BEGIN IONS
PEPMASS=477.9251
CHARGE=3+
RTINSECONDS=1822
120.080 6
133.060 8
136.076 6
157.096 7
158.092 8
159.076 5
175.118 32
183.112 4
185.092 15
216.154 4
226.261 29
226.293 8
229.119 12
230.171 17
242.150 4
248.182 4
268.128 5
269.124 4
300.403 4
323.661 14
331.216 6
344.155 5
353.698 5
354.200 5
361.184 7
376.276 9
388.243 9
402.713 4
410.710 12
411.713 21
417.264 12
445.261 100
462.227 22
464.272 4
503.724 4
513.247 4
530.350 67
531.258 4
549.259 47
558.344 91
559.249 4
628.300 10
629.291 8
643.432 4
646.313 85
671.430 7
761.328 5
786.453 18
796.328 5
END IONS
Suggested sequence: (+229.16)-TGGIIDPSTGER, 0.99
Elemental formula: C57[13C]4H103N16[15N]O22
Monoisotopic mass: 1430.7568 Da
Mass error: -2.3 ppm
Matched intensity: 79%
Bonds covered: 10 of 11
Species: Homo sapiens
Observed mass: 1430.753 Da
Order taken from the database: G10-E11
Annotation:
  157.096 int(PS-CO)
  158.092 y1-NH3
  159.076 int(TG)
  175.118 y1
  185.092 int(PS)
  229.119 int(ID)
  230.171 tag ion
  323.661 y6 2+
  331.216 b1
  344.155 y3-NH3
  361.184 y3
  388.243 b2
  417.264 a3
  445.261 b3
  462.227 y4
  530.350 a4
  531.258 y5-H2O
  549.259 y5
  558.344 b4
  628.300 y6-H2O
  629.291 y6-NH3
  643.432 a5
  646.313 y6
  671.430 b5
  761.328 y7
  786.453 b6

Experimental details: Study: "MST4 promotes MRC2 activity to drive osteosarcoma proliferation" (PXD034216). This sample is of Homo sapiens origin. Recorded for this sample: strain: SaOS-2; material: osteosarcoma cells; tmt mix: MST4 overexpression and empty vector control, three replicates each. Peptides were generated by digestion with trypsin. Fragmentation by HCD; spectra measured on Orbitrap Fusion.